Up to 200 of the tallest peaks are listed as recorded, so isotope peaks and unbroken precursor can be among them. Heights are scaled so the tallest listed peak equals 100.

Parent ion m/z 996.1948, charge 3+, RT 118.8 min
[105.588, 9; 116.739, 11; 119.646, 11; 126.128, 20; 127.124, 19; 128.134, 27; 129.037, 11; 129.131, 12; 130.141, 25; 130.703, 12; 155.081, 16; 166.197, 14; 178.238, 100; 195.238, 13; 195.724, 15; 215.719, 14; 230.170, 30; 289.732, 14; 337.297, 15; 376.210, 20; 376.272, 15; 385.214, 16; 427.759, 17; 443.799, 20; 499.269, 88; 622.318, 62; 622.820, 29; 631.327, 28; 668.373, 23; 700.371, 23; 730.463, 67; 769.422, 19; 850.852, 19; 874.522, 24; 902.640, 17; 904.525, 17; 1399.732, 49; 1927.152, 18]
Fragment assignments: 376.272 y1; 730.463 y5; 874.522 y7; 1399.732 y13; 700.371 y13^2+; 668.373 b4; 769.422 b5; 385.214 b5^2+; 499.269 b7^2+; 631.327 b9^2+; 376.210 b5-H2O^2+; 622.318 b9-H2O^2+; 155.081 int(PG); 230.170 cleaved tag; 126.128 tag reporter; 127.124 tag reporter; 128.134 tag reporter; 129.131 tag reporter; 130.141 tag reporter; 622.820 b9-H2O^2+ isotope
Ranking:
1. (tmt)-AHMVTLDYTVQVPGAGQDGSPGLSK(tmt), probable
Modifications: a TMT 6/10/11-plex tag on the N-terminus and a TMT 6/10/11-plex tag on K25
Formula: C125[13C]8H214N32[15N]2O41S
Intensity explained: 64%
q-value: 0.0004
Source protein: Glycine N-methyltransferase (GNMT, A0ABI8AG15)
Residues: 229-253
Species: Felis catus
Precursor neutral mass: 2985.563 Da

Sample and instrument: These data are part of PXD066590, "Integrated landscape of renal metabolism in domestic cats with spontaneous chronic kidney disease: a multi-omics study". Sample origin: Felis catus. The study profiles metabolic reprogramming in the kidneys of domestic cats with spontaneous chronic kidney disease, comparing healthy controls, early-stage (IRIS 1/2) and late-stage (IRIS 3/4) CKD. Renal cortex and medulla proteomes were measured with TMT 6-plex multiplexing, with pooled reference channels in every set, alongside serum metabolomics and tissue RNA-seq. Experimental condition: material: kidney cortex. The proteins underwent trypsin digestion. The spectra were recorded on Orbitrap Fusion Lumos.